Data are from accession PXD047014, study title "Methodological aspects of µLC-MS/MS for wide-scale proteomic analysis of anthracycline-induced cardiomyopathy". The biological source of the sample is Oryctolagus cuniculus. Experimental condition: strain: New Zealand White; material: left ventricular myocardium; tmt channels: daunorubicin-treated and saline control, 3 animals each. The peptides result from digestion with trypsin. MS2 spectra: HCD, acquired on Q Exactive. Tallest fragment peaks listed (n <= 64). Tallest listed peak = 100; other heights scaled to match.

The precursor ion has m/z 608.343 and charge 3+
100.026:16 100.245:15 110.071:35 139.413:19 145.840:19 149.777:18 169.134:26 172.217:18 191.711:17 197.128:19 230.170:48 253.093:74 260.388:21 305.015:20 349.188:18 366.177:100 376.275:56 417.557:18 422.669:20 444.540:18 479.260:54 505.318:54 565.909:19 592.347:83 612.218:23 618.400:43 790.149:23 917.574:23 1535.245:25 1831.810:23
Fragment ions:
ion	m/z
y1	376.28
y2	505.32
y3	618.40
b2	253.09
b3	366.18
b4	479.26
b5	592.35
int(PV-CO)	169.13
int(PV)	197.13
immonium H	110.07
cleaved tag	230.17
What it could be:
1. DHLLIPVSNSELEK[TMT6plex] (almost certain)
Formula: C78[13C]4H136N19[15N]O26
Calculated mass: 1822.0039 Da
Matched intensity: 61%
Bonds covered: 7 of 13
Protein: Dimethylarginine dimethylaminohydrolase 1 (DDAH1, G1SNI4)
Residues: 305-318
Taxon: Oryctolagus cuniculus
Observed mass: 1822.007 Da